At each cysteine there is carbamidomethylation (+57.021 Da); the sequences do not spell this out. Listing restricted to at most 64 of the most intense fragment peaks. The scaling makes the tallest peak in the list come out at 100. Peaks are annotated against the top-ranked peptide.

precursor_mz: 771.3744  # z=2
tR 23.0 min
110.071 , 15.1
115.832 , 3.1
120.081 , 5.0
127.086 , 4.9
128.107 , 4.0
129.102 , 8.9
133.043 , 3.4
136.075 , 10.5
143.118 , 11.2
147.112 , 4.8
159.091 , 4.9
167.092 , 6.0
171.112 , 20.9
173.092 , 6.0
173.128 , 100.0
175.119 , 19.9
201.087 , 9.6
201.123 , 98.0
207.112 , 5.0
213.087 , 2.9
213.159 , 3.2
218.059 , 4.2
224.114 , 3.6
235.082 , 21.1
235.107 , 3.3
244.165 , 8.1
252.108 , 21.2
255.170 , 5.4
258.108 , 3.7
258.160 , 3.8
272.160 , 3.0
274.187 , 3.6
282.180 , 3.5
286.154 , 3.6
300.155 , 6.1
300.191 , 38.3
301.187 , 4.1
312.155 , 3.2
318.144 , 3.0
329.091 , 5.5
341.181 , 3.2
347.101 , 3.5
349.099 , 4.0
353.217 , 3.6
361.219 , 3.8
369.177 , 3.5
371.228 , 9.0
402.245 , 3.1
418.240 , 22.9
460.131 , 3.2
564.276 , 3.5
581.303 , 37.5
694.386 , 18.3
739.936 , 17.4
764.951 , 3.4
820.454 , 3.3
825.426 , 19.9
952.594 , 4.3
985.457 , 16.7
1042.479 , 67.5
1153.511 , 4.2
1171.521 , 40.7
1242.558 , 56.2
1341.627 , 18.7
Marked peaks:
175.119,y1
274.187,y2
361.219,y3
418.240,y4
581.303,y5
694.386,y6
825.426,y7
985.457,y8
1042.479,y9
1171.521,y10
1242.558,y11
1341.627,y12
201.123,b2
300.191,b3
371.228,b4
564.276,y5-17
1153.511,y10-18
282.180,b3-18
353.217,b4-18
173.128,a2
143.118,internal-VA-28
171.112,internal-VA
173.092,internal-AE-28
201.087,internal-AE
213.159,internal-IV
218.059,internal-GC
258.108,internal-AEG
300.155,internal-VAE
329.091,internal-EGC-18
347.101,internal-EGC
349.099,internal-GCM
133.043,C(cam) immonium
136.075,Y immonium
First choice: SIVAEGCMIYGSVR
Certainty: 99%
Alternative assignments: none
PTMs: only the fixed ones; Formula: C65H108N18O21S2; Theoretical neutral mass: 1540.7378 Da; Precursor error: -2.3 ppm; Matched intensity: 78%; Backbone bonds with an ion: 12 of 13; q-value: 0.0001; Measured neutral mass: 1540.734 Da; Order taken from the database: S1-I2

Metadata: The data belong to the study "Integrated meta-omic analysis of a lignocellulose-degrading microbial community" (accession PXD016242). Cells separated from substrate by centrifugation, bead-beating lysis, SDS-PAGE with each lane cut into 16 slices, in-gel trypsin digestion, C18 desalting; nanoLC-MS/MS on Q Exactive, 90 min gradient, data-dependent top-10, label-free quantification. Proteins were subjected to digestion with trypsin. The spectra come from Q Exactive, and fragmentation was by HCD.